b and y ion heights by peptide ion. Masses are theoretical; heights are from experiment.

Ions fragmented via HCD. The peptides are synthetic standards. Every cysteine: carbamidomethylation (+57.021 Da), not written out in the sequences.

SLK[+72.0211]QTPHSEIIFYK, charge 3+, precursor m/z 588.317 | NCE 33
147.113 : 100 (y1)
201.123 : 60 (b2)
310.176 : 76 (y2)
401.239 : 33 (b3)
457.245 : 51 (y3)
518.777 : 40 (y8++)
540.770 : 9 (b9++)
567.303 : 56 (y9++)
570.329 : 15 (y4)
617.827 : 9 (y10++)
681.856 : 5 (y11++)
683.413 : 5 (y5)
727.388 : 5 (b12++)
781.914 : 53 (y12++)
812.455 : 14 (y6)
899.487 : 44 (y7)
1036.546 : 19 (y8)
1080.532 : 9 (b9)
1133.599 : 74 (y9)
1193.616 : 9 (b10)
1234.647 : 21 (y10)

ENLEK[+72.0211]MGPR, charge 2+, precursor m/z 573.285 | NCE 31
175.119 : 55 (y1)
244.093 : 54 (b2)
272.172 : 45 (y2)
329.193 : 100 (y3)
330.679 : 7 (y5++)
357.177 : 6 (b3)
395.200 : 4 (y6++)
437.702 : 15 (b7++)
451.742 : 17 (y7++)
460.234 : 87 (y4)
486.219 : 6 (b4)
660.350 : 98 (y5)
686.336 : 7 (b5)
789.392 : 74 (y6)
902.476 : 55 (y7)
971.450 : 1 (b8)

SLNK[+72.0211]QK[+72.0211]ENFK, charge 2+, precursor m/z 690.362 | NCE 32
147.113 : 75 (y1)
201.123 : 82 (b2)
294.181 : 35 (y2)
315.166 : 67 (b3)
322.174 : 2 (b5++)
408.224 : 43 (y3)
422.232 : 1 (b6++)
433.224 : 3 (y6++)
515.282 : 52 (b4)
533.282 : 27 (y7++)
537.267 : 60 (y4)
543.775 : 1 (b8++)
590.304 : 34 (y8++)
643.341 : 19 (b5)
646.846 : 2 (y9++)
737.383 : 100 (y5)
843.457 : 4 (b6)
865.441 : 85 (y6)
972.500 : 2 (b7)
1065.557 : 69 (y7)
1086.543 : 2 (b8)
1179.600 : 73 (y8)

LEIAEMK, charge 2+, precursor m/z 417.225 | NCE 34
147.113 : 100 (y1)
243.134 : 83 (b2)
278.153 : 87 (y2)
296.162 : 16 (y5++)
356.218 : 10 (b3)
407.196 : 20 (y3)
427.255 : 4 (b4)
478.233 : 39 (y4)
591.317 : 62 (y5)
720.360 : 31 (y6)

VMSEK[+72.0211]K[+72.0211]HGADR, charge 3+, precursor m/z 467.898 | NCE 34
175.119 : 64 (y1)
231.116 : 8 (b2)
278.135 : 10 (y5++)
290.146 : 4 (y2)
361.183 : 8 (y3)
378.193 : 13 (y6++)
418.204 : 94 (y4)
478.251 : 41 (y7++)
542.773 : 7 (y8++)
555.263 : 100 (y5)
586.289 : 80 (y9++)
651.809 : 25 (y10++)
755.379 : 71 (y6)
955.496 : 34 (y7)
1084.538 : 8 (y8)
1171.570 : 12 (y9)

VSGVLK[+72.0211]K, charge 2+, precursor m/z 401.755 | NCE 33
147.113 : 100 (y1)
187.108 : 10 (b2)
244.129 : 14 (b3)
343.198 : 14 (b4)
347.229 : 23 (y2)
460.313 : 11 (y3)
559.381 : 4 (y4)
616.403 : 13 (y5)
703.435 : 21 (y6)

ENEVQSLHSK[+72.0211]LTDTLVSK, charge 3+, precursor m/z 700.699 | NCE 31
147.113 : 100 (y1)
234.145 : 25 (y2)
244.093 : 27 (b2)
274.176 : 5 (y5++)
333.213 : 32 (y3)
373.135 : 15 (b3)
382.213 : 4 (y7++)
438.755 : 2 (y8++)
472.204 : 14 (b4)
512.738 : 10 (b9++)
538.814 : 6 (y9++)
547.345 : 29 (y5)
582.330 : 2 (y10++)
650.859 : 10 (y11++)
662.372 : 12 (y6)
707.401 : 22 (y12++)
750.917 : 60 (y13++)
763.420 : 19 (y7)
777.376 : 2 (b13++)
814.946 : 21 (y14++)
864.481 : 45 (y15++)
876.504 : 13 (y8)
986.023 : 10 (y17++)
1024.469 : 3 (b9)
1076.620 : 6 (y9)
1163.652 : 19 (y10)
1300.711 : 8 (y11)
1413.795 : 3 (y12)

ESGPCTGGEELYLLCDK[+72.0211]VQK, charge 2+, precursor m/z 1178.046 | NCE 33
147.113 : 51 (y1)
217.082 : 35 (b2)
275.171 : 32 (y2)
374.240 : 34 (y3)
574.356 : 100 (y4)
689.383 : 72 (y5)

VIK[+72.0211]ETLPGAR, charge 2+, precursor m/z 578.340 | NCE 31
175.119 : 88 (y1)
213.160 : 23 (b2)
246.156 : 13 (y2)
257.161 : 8 (y5++)
303.178 : 10 (y3)
372.206 : 6 (y7++)
400.230 : 73 (y4)
413.276 : 29 (b3)
472.264 : 33 (y8++)
513.314 : 24 (y5)
528.806 : 8 (y9++)
542.318 : 13 (b4)
614.362 : 84 (y6)
643.366 : 13 (b5)
743.405 : 57 (y7)
756.450 : 1 (b6)
943.521 : 100 (y8)

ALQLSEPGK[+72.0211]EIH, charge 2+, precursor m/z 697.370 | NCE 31
156.077 : 66 (y1)
185.128 : 46 (b2)
269.161 : 15 (y2)
313.187 : 65 (b3)
376.701 : 7 (y6++)
398.203 : 7 (y3)
426.271 : 12 (b4)
441.222 : 5 (y7++)
484.738 : 6 (y8++)
513.303 : 8 (b5)
598.320 : 12 (y4)
605.309 : 3 (y10++)
752.394 : 100 (y6)
796.420 : 2 (b8)
881.436 : 20 (y7)
968.468 : 49 (y8)
996.536 : 1 (b9)
1081.552 : 30 (y9)
1209.611 : 1 (y10)

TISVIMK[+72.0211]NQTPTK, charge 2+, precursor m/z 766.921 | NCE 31
147.113 : 25 (y1)
215.139 : 100 (b2)
248.160 : 17 (y2)
302.171 : 58 (b3)
345.213 : 94 (y3)
401.239 : 33 (b4)
444.743 : 3 (y7++)
446.261 : 36 (y4)
480.265 : 1 (b8++)
510.263 : 13 (y8++)
514.324 : 9 (b5)
566.805 : 9 (y9++)
574.320 : 10 (y5)
616.339 : 5 (y10++)
645.364 : 4 (b6)
659.855 : 4 (y11++)
688.362 : 38 (y6)
845.480 : 1 (b7)
888.479 : 59 (y7)
1019.519 : 96 (y8)
1087.582 : 2 (b9)
1132.603 : 85 (y9)
1188.629 : 1 (b10)
1231.672 : 17 (y10)
1285.682 : 1 (b11)
1318.703 : 69 (y11)
1431.788 : 1 (y12)

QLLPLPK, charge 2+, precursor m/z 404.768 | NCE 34
147.113 : 23 (y1)
227.655 : 7 (y4++)
242.150 : 5 (b2)
244.166 : 100 (y2)
355.234 : 2 (b3)
357.250 : 7 (y3)
454.302 : 21 (y4)
567.386 : 6 (y5)